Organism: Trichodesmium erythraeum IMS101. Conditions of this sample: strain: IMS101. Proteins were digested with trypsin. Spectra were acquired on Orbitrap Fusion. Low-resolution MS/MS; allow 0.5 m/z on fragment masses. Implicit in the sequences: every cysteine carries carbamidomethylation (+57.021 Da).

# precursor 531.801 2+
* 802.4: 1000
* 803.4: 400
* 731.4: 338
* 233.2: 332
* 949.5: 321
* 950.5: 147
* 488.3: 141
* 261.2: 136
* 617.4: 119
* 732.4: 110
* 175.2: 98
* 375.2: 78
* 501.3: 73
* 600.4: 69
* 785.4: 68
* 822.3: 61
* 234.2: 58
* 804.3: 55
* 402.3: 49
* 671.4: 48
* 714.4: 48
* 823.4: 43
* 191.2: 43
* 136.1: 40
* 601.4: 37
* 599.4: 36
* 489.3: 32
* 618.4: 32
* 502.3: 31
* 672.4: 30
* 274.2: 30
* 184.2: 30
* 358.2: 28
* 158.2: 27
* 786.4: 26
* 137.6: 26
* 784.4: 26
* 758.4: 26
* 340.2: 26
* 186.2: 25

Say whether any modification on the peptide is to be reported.
No, none to report.

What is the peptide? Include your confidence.
IFANELTVR (secure, 99%)

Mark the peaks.
158.2 [y1-NH3], 175.2 [y1], 233.2 [a2], 261.2 [b2], 274.2 [y2], 358.2 [y3-NH3], 375.2 [y3], 488.3 [y4], 489.3 [y4 M+1], 599.4 [y5-H2O], 600.4 [y5-NH3], 617.4 [y5], 618.4 [y5 M+1], 671.4 [b6-NH3], 714.4 [y6-NH3], 731.4 [y6], 732.4 [y6 M+1], 784.4 [y7-H2O], 785.4 [y7-NH3], 786.4 [y7-NH3 M+1], 802.4 [y7], 803.4 [y7 M+1], 949.5 [y8], 950.5 [y8 M+1]

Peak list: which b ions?
b2.